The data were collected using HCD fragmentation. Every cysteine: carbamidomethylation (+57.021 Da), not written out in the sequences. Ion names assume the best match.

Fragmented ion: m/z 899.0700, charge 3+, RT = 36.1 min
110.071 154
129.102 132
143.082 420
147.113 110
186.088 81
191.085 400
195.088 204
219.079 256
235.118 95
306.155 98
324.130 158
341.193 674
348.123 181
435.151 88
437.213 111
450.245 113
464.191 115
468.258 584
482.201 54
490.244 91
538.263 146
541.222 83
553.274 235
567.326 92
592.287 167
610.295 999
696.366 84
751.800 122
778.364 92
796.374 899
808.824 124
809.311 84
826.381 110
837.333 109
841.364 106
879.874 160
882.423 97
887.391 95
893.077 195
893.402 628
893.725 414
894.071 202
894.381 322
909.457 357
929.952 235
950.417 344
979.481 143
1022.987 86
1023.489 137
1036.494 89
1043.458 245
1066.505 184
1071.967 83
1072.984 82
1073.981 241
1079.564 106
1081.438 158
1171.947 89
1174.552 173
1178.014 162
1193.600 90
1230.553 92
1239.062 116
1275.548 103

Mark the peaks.
y1 = 147.113; y3 = 341.193; y5 = 553.274; y6 = 610.295; y7 = 796.374; y8 = 909.457; y10 = 1079.564; y11 = 1193.600; y17++ = 929.952; y18++ = 1022.987; y19++ = 1066.505; y21++ = 1174.552; y22++ = 1239.062; y22+++ = 826.381; b2 = 219.079; b3 = 348.123; b4 = 435.151; b13++ = 751.800; b14++ = 808.824; b15++ = 837.333; b17++ = 950.417; b18++ = 1043.458; b19++ = 1071.967; b21++ = 1178.014; y1-H2O = 129.102; y6-H2O = 592.287; y7-H2O = 778.364; y22-NH3++ = 1230.553; a2 = 191.085; parent-NH3+++ = 893.402; int. GH = 195.088; imm(H) = 110.071; y18++ 13C = 1023.489

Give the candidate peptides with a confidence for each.
SMESESWGHRGEENGLLWGPDGHK (prob. 99%)